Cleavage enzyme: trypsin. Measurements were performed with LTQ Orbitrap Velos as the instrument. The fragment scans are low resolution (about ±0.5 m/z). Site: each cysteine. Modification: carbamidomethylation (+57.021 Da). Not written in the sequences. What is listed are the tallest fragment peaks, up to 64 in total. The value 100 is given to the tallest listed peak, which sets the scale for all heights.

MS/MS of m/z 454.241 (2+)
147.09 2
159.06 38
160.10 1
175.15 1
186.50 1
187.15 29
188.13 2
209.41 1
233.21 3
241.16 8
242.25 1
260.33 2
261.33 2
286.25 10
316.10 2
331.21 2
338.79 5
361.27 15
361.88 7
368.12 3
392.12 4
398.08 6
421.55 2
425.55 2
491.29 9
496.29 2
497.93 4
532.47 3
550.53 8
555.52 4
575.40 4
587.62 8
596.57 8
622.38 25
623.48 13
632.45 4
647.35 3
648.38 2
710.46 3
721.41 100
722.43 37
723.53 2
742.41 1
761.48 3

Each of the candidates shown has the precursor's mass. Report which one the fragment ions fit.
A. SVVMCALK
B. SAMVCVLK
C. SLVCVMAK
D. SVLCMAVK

A

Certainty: very high, 99%
Interpreted peaks:
y4: 491.29
y5: 622.38
y6: 721.41
y6++: 361.27
b2: 187.15
b3: 286.25
b6: 648.38
b7: 761.48
a2: 159.06
y5 M+1: 623.48
y6 M+1: 722.43